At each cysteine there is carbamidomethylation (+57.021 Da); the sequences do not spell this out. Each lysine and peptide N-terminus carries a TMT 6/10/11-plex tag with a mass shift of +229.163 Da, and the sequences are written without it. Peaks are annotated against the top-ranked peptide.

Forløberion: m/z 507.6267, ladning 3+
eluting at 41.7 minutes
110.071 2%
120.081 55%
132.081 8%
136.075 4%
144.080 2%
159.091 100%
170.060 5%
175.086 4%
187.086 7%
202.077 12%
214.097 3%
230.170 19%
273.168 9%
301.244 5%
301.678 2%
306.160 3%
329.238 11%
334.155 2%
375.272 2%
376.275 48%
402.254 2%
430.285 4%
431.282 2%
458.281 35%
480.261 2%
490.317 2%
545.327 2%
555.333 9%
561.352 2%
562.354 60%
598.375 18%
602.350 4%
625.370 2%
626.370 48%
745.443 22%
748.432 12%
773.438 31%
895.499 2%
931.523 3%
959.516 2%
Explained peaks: 376.275 = y1 +K; 562.354 = y2 +W; 748.432 = y3 +W; 895.499 = y4 +F; 329.238 = b1 +V; 458.281 = b2 +E; 555.333 = b3 +P; 626.370 = b4 +A; 773.438 = b5 +F; 959.516 = b6 +W; 545.327 = y2-NH3; 273.168 = y2-NH3++; 301.244 = a1; 430.285 = a2; 598.375 = a4; 745.443 = a5; 931.523 = a6; 306.160 = internal FW-CO; 334.155 = internal FW; 120.081 = imm(F); 159.091 = imm(W); 230.170 = tag ion
Candidates, best first:
- VEPAFWWK (99%)
Calculated mass: 1519.8593 Da; Explained intensity: 88%; Cleavages seen: 7 of 7; Observed mass: 1519.858 Da

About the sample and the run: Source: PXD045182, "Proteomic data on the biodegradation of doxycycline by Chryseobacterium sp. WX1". Organism of origin: Chryseobacterium sp. P567. Conditions of this sample: strain: WX1; material: cells; time: 24 h; medium: doxycycline degradation medium. Proteins were digested with trypsin. Data were collected with HCD fragmentation on Orbitrap Exploris 480.